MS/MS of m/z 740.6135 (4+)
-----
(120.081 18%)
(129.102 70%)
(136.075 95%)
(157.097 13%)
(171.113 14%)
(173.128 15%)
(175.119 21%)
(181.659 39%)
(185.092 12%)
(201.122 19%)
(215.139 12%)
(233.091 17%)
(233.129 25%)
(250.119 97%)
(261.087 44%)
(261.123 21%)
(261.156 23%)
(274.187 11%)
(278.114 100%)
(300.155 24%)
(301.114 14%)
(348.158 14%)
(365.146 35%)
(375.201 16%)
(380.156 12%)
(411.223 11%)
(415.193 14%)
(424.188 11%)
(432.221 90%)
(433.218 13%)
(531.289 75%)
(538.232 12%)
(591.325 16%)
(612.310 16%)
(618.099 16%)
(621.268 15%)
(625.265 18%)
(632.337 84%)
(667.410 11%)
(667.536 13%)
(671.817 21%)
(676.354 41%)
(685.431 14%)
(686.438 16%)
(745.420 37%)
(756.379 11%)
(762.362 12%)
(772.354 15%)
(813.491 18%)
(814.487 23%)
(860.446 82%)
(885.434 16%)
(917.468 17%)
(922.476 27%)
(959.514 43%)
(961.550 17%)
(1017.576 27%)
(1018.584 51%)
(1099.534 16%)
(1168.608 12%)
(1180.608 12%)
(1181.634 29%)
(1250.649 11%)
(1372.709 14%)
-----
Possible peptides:
1. NYSPYYNTIDDLKD(cam)QIVDLTVGNNK	55%
2. NYSPYYNTID(cam)DLKDQIVDLTVGNNK	5%
3. NYSPYYNTIDD(cam)LKDQIVDLTVGNNK	5%
Localization is not certain.
Precursor neutral mass: 2958.425 Da
Fragment annotation, assuming the first: 129.102 (y1-H2O); 136.075 (Y immonium); 157.097 (internal-VG); 173.128 (internal-TV-CO); 185.092 (internal-SP); 201.122 (internal-TV); 215.139 (internal-TI); 233.129 (internal-PY-CO); 250.119 (a2); 261.087 (b2-NH3); 261.123 (internal-PY); 261.156 (y2); 278.114 (b2); 301.114 (internal-D(cam)Q); 348.158 (internal-YSP); 365.146 (b3); 375.201 (y3); 415.193 (y4-NH3); 424.188 (internal-PYY); 432.221 (y4); 531.289 (y5); 538.232 (internal-PYYN); 625.265 (b5); 632.337 (y6); 745.420 (y7); 860.446 (y8); 922.476 (y16²⁺); 959.514 (y9); 1372.709 (y12)

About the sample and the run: Species sampled: Mus musculus. Sample conditions: material: keratinocytes; genotype: Cre-inducible TurboID-MAP3K1 transgenic. The digesting enzyme was trypsin. The measurements used Orbitrap Eclipse as the mass spectrometer and HCD for fragmentation.